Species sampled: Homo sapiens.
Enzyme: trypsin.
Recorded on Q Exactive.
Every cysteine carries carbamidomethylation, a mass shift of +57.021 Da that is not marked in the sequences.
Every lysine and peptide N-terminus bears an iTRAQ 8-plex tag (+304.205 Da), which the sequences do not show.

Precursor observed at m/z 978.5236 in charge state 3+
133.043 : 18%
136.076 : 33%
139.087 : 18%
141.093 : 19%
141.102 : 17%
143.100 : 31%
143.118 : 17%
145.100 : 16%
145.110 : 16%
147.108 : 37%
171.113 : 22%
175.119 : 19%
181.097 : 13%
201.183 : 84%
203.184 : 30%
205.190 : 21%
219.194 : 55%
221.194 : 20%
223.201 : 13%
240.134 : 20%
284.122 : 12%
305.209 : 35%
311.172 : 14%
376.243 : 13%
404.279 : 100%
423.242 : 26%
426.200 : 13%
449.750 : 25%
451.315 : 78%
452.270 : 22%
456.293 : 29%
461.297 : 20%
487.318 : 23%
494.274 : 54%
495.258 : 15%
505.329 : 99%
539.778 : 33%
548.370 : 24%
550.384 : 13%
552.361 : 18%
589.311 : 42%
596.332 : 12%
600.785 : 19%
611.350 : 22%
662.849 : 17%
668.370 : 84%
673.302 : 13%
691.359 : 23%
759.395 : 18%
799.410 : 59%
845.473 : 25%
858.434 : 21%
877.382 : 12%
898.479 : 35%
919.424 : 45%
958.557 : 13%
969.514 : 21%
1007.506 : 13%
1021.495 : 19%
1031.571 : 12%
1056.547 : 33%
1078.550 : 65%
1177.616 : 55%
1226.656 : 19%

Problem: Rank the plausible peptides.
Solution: {"VTPGSTCAVFGLGGVGLSAVMGCK": "99%"}

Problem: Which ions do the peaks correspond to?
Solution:
ion	m/z
b_1	404.279
b_2	505.329
y_3	668.370
y_1	451.315
b_8	1078.550
y_4	799.410
b_9	1177.616
y_5	898.479
y_7	1056.547
b_2-H2O	487.318
y_2	611.350
y_6	969.514
y_9	1226.656
imm C(cam)	133.043
b_7	1007.506

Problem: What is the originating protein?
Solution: All-trans-retinol dehydrogenase [NAD(+)] ADH4 (ADH4, P08319), residues 195 to 218; number of other genes with the same peptide: 1.

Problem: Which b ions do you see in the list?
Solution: b1, b2, b7, b8 and b9.